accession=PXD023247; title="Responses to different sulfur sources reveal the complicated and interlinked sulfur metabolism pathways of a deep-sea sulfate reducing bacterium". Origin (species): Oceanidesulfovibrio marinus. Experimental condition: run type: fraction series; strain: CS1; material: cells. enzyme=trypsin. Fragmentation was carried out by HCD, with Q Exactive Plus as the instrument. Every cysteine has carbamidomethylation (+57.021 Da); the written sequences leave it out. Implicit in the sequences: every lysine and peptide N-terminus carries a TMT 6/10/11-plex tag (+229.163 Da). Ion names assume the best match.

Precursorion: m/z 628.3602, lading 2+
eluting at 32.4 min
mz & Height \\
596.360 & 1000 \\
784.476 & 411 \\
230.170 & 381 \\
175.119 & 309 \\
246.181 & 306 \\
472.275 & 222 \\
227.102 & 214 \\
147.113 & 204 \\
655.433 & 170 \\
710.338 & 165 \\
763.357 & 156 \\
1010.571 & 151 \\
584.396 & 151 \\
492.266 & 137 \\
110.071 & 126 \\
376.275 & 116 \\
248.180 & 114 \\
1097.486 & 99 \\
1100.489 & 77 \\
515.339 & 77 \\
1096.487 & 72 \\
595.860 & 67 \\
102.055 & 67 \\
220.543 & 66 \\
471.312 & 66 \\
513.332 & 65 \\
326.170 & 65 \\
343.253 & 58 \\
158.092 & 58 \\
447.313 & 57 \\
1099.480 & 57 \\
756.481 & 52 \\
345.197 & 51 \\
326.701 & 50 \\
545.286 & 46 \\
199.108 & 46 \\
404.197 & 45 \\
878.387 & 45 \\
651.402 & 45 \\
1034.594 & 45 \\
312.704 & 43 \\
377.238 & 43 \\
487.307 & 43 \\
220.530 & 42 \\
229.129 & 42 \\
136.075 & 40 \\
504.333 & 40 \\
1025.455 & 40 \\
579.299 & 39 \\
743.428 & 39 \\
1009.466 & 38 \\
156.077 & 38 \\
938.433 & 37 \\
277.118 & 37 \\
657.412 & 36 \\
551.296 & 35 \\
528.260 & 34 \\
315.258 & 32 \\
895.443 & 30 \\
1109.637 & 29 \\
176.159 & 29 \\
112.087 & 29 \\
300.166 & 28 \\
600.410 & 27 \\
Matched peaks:
m/z 376.275: y1 +K
m/z 447.313: y2 +A
m/z 504.333: y3 +G
m/z 651.402: y4 +F
m/z 345.197: b1 +D
m/z 487.307: y3-NH3
m/z 596.360: prec-CH4SO++
m/z 230.170: cleaved tag
First choice: DM(+15.99)IFGAK
Chance of being right: 90%
Other possibilities: none found
Mods: oxidation on M2 | Formula: C51[13C]8H96N10[15N]2O15S | Calculated mass: 1254.7048 Da | Mass error: +0.8 ppm | Bond coverage: 5 of 6 | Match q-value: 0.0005
Another precursor seems to contribute: FDSMPMAAR (2+), giving y1 175.119, b2 492.266, y5 545.286, b3 579.299, b4 710.338, y7 763.357, y8 878.387, b6 938.433, b7 1009.466